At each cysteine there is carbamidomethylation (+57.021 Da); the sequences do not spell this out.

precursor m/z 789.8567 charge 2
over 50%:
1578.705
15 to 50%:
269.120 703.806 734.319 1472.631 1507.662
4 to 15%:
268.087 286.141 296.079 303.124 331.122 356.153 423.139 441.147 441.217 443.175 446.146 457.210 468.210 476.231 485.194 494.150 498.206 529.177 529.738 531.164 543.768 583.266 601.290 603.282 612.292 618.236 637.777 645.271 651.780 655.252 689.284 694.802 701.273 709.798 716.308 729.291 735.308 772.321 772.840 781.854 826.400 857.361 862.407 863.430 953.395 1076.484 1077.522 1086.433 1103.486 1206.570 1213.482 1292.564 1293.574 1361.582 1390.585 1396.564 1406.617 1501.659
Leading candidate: ATNSEDVKEEEEAK (confidence 0.99)
Mods: none
Precursor error: -4.3 ppm
Bonds covered: 10 of 13
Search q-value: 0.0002
Protein: 1-phosphatidylinositol 4,5-bisphosphate phosphodiesterase beta-3 (Plcb3, P51432)
Protein positions: 1016-1029
Order not shown by the fragments: A13-K14
Peak identities: 1578.705 -> p, 1507.662 -> y13, 734.319 -> y6, 703.806 -> y12²⁺, 269.120 -> b3-H2O, 1076.484 -> y9, 618.236 -> b6, 1361.582 -> b12, 485.194 -> b5-H2O, 862.407 -> y7, 1103.486 -> b10, 476.231 -> y4, 716.308 -> y6-H2O, 1406.617 -> y12, 694.802 -> y12-H2O²⁺, 1292.564 -> y11, 637.777 -> y11-H2O²⁺, 1086.433 -> b10-NH3, 356.153 -> b4-H2O, 331.122 -> int. NSE, 603.282 -> y10²⁺, 446.146 -> int. NSED

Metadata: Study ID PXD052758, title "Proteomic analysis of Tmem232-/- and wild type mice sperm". This one is from Mus musculus. The sample: material: sperm from caudal epididymis; time: 8 weeks old; multiplexed genotypes: Tmem232 knockout and wild type. enzyme=trypsin. Measurements were performed with timsTOF Pro as the instrument. Peaks come from MaxQuant's processed lists, in which most multiply charged fragments are given as 1+.